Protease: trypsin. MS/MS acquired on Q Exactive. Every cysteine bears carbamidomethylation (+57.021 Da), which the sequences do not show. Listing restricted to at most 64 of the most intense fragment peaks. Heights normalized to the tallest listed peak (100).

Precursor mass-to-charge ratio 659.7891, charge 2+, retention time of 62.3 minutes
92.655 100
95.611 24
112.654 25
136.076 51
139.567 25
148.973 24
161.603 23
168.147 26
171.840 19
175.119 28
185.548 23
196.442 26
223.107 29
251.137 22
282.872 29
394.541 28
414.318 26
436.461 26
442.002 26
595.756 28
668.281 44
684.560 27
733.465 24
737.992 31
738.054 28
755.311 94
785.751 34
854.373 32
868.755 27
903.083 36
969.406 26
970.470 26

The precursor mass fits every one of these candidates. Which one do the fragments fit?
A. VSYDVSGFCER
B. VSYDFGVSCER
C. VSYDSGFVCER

Option A: VSYDVSGFCER.

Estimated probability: 99%
Fragment ions:
y6	755.311
Y immonium	136.076
y5	668.281
y7	854.373
y1	175.119
y8	969.406